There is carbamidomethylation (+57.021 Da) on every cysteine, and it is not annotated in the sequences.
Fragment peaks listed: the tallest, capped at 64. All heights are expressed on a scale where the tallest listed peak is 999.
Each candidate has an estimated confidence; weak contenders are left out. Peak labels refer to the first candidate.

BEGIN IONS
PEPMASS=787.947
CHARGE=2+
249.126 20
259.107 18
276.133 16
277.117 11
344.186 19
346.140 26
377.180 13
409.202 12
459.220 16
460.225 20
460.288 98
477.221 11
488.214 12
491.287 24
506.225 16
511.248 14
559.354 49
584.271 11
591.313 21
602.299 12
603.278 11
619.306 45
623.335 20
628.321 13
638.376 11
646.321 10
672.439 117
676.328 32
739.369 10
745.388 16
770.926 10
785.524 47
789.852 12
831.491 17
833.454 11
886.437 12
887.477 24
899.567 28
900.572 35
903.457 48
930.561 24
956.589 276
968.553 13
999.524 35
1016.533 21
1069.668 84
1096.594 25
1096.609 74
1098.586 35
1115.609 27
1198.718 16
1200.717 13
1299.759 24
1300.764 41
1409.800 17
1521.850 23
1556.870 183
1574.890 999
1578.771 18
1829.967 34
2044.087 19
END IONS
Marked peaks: 259.107 b2-NH3 | 276.133 b2 | 377.180 b3 | 460.288 y3 | 488.214 b4-H2O | 506.225 b4 | 559.354 y4 | 591.313 a5 | 619.306 b5 | 672.439 y5 | 676.328 b6 | 785.524 y6 | 886.437 b8-NH3 | 899.567 y7 | 903.457 b8 | 956.589 y8 | 999.524 b9-NH3 | 1016.533 b9 | 1069.668 y9 | 1098.586 b10-NH3 | 1115.609 b10 | 1198.718 y10 | 1299.759 y11 | 1409.800 y12-H2O | 1574.890 precursor
Top hit: FQTELGNLLVAK(hib)R
Certainty: fairly confident, 90%
Formula: C71H119N19O21
Explained intensity: 71%
Source protein: Guanylate-binding protein 2 (Gbp2, Q9Z0E6)
Location: 378-390
Precursor neutral mass: 1573.879 Da
Order taken from the database: F1-Q2, A11-R13

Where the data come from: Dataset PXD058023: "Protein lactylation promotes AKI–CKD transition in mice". The biological source of the sample is Mus musculus. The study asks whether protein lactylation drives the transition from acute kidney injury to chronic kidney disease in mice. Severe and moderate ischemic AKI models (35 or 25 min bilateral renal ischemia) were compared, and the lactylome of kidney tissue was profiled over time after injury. Sample conditions: material: kidney. Digestion protease: trypsin. The data come from timsTOF Pro. These are deconvoluted peaks, so an ion of higher charge, the precursor included, can appear at its 1+ m/z.